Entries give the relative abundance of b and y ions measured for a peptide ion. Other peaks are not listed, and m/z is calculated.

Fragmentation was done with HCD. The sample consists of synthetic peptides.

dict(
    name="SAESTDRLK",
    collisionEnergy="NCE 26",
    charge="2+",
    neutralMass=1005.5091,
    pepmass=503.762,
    data=[(147.11, 44, "y1"), (159.08, 100, "b2"), (288.12, 13, "b3"), (360.21, 10, "y6++"), (416.30, 25, "y3"), (424.73, 76, "y7++"), (460.25, 35, "y8++"), (632.37, 33, "y5"), (719.40, 91, "y6"), (747.33, 9, "b7"), (848.45, 63, "y7"), (860.41, 12, "b8")]
)

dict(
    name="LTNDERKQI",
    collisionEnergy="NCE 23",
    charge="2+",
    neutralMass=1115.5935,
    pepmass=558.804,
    data=[(215.14, 11, "b2"), (260.16, 11, "y2"), (444.21, 11, "b4"), (451.74, 49, "y7++"), (493.26, 58, "b8++"), (502.26, 100, "y8++"), (544.36, 9, "y4"), (857.45, 22, "b7"), (902.47, 34, "y7")]
)

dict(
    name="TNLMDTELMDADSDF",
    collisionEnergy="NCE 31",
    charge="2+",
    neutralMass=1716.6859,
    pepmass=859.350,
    data=[(166.09, 70, "y1"), (216.10, 100, "b2"), (281.11, 54, "y2"), (329.18, 70, "b3"), (368.15, 21, "y3"), (460.22, 17, "b4"), (554.21, 12, "y5"), (575.25, 14, "b5"), (676.30, 15, "b6"), (805.34, 31, "b7"), (918.42, 31, "b8")]
)